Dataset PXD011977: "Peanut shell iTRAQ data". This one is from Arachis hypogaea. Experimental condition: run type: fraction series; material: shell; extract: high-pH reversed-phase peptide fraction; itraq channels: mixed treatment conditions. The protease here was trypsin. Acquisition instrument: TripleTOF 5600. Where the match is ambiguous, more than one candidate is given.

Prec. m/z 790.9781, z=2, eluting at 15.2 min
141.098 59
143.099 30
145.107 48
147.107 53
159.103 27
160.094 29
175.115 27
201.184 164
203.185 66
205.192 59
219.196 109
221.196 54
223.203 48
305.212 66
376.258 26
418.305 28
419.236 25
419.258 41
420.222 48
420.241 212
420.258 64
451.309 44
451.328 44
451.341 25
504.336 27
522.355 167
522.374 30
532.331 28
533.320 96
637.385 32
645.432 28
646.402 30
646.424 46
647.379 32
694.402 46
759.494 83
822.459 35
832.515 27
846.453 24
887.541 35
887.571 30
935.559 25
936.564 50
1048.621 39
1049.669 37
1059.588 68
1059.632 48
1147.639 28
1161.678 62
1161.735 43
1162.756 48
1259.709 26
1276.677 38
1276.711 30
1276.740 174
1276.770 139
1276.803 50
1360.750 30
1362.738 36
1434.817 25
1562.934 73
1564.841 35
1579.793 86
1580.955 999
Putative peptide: (itraq8)-N(deam)LILQGDAK(itraq8) 0.98
Modified residues: an iTRAQ 8-plex tag on the N-terminus, deamidation on N1 and an iTRAQ 8-plex tag on K9
Molecular formula: C56[13C]14H121N17[15N]2O21
Error: +1.4 ppm
Cleavages seen: 7 of 8
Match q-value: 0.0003
Precursor neutral mass: 1579.942 Da
Residues the ladder does not order: A8-K9
Marked peaks: 522.355: y2; 637.385: y3; 694.402: y4; 822.459: y5; 935.559: y6; 1048.621: y7; 1161.735: y8; 420.241: b1; 533.320: b2; 646.402: b3; 759.494: b4; 887.541: b5; 1059.588: b7; 305.212: whole tag